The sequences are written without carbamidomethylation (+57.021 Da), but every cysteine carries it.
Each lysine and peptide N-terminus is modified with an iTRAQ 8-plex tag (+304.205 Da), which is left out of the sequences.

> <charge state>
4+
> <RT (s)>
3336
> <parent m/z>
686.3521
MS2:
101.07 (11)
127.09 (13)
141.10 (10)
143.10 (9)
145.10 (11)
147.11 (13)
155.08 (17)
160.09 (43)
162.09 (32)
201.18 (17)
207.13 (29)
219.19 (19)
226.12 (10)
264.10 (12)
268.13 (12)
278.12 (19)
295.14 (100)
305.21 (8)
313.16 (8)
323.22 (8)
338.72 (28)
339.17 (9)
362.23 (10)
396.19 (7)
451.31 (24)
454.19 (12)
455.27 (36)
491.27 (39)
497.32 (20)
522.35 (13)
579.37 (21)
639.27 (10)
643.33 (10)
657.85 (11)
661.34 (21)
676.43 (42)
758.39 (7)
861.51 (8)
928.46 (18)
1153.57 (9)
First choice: GEP(+15.99)GPP(+15.99)GPAGFAGPP(+15.99)GADGQPGAK
Reliability: 70%
Alternative assignments: none of these [30%]
Precursor neutral mass: 2741.379 Da
Ions assigned: 451.31 is y1 | 522.35 is y2 | 579.37 is y3 | 676.43 is y4 | 338.72 is y4++ | 861.51 is y6 | 657.85 is y11++ | 362.23 is b1 | 491.27 is b2 | 661.34 is b4 | 758.39 is b5 | 928.46 is b7 | 1153.57 is b10 | 643.33 is b4-H2O | 226.12 is internal GPA | 268.13 is internal P(+15.99)GP | 339.17 is internal P(+15.99)GPA | 454.19 is internal PP(+15.99)GAD | 101.07 is Imm-Q | 305.21 is intact tag

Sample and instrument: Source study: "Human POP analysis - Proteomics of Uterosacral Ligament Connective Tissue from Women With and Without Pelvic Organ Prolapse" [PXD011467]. The biological source of the sample is Homo sapiens. Sample conditions: material: uterosacral ligament connective tissue. The peptides come from proteins digested with trypsin. Source instrument: Q Exactive.